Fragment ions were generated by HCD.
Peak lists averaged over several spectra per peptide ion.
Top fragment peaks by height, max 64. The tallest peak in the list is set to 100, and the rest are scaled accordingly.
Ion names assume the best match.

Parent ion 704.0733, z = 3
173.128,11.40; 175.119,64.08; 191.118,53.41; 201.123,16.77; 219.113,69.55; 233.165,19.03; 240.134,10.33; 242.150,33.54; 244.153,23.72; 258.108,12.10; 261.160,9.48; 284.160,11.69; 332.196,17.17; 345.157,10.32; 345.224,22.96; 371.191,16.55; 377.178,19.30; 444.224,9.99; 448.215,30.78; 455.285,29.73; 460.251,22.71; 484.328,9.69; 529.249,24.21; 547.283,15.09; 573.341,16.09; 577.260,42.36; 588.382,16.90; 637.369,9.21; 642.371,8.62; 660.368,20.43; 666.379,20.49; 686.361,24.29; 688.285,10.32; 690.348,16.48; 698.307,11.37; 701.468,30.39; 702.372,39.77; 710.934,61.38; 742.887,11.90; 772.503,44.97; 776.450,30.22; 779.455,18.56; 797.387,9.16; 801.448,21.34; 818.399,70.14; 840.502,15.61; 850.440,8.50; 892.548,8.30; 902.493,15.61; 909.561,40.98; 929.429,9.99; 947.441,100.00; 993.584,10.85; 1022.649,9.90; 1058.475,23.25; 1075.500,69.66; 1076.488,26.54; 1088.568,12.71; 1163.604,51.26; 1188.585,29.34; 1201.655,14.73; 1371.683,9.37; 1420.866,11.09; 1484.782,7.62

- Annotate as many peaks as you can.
  a2 = 173.128; y1 = 175.119; b2 = 201.123; b3-18 = 284.160; y8^2 = 455.285; y5 = 588.382; y17^3 = 637.369; y18^3 = 666.379; b6 = 690.348; y6 = 701.468; y13^2 = 710.934; y7 = 772.503; y14^2 = 776.450; y15^2 = 840.502; y8 = 909.561; y9 = 1022.649; b10 = 1088.568; b11 = 1201.655; y13 = 1420.866

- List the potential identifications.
    ISTEKMPTSLIHALALTKR: secure